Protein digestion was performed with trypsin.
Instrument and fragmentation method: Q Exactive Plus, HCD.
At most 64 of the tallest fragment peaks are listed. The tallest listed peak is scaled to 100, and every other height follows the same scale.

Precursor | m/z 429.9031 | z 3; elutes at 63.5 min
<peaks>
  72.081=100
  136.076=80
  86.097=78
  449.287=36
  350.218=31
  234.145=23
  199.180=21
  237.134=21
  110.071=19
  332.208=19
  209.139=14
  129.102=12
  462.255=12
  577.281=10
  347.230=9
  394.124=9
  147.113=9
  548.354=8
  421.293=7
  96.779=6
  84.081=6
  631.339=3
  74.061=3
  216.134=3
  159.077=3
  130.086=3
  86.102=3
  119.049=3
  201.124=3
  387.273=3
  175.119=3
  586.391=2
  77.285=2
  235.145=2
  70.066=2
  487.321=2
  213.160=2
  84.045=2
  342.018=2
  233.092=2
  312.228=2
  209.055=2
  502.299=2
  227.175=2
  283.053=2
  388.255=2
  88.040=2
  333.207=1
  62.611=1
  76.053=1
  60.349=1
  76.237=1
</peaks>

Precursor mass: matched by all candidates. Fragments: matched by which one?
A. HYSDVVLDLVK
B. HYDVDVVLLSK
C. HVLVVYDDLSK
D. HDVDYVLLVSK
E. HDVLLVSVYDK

C fits best. The counts of b and y ions that match are 2 for A, 4 for B, 10 for C, 4 for D and 2 for E.

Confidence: 0.99
Matched peaks:
- 72.081: imm. V
- 136.076: imm. Y
- 86.097: imm. L/I
- 449.287: b4
- 350.218: b3
- 234.145: y2
- 237.134: b2
- 110.071: imm. H
- 332.208: b3-H2O
- 209.139: a2
- 129.102: y1-H2O
- 462.255: y4
- 577.281: y5
- 347.230: y3
- 394.124: int YDD
- 147.113: y1
- 548.354: b5
- 421.293: a4
- 84.081: imm. K-NH3
- 74.061: y1 2+
- 216.134: y2-H2O
- 130.086: y1-NH3
- 201.124: int LS
- 213.160: int VL
- 312.228: int VLV
- 88.040: imm. D